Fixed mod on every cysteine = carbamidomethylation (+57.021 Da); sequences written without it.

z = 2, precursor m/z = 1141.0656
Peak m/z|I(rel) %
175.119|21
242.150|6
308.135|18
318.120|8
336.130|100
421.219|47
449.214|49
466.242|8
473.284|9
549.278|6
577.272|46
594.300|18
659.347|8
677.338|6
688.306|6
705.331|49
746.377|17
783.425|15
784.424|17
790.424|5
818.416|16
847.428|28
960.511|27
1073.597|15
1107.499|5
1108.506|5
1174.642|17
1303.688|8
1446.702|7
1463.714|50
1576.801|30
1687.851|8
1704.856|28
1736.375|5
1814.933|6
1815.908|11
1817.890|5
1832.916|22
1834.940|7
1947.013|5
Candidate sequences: {"(-17.03)-QSHIQQICETILTSGENLAR": "99%"}
Molecular formula: C95H157N29O34S | Error: -0.1 ppm | From protein: Glutathione S-transferase LANCL1 (LANCL1, O43813) | Protein's organism: Homo sapiens | Neutral mass: 2280.117 Da | Order not fixed by the main ion series: Q1-H3, G15-E16, N17-A19
Ions assigned: 336.130: b3, 1463.714: y13, 449.214: b4, 705.331: b6, 421.219: a4, 577.272: b5, 1576.801: y14, 1704.856: y15, 847.428: y8, 960.511: y9, 1832.916: y16, 175.119: y1, 308.135: a3, 1174.642: y11, 746.377: y7, 818.416: b7, 1073.597: y10, 473.284: y4, 1303.688: y12, 659.347: y6, 318.120: b3-H2O, 466.242: int(SHIQ), 1446.702: y13-NH3, 677.338: a6, 549.278: a5, 242.150: int(IQ), 688.306: b6-NH3, 790.424: a7

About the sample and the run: The sample was taken from Homo sapiens. Sample details: clinical group: histologically normal; time: adult; material: CD4+ T cells; extract: basic reversed-phase peptide fractionation; method: basic reversed-phase fractionation, LTQ Orbitrap Elite; fraction: 18. Fragmentation | HCD.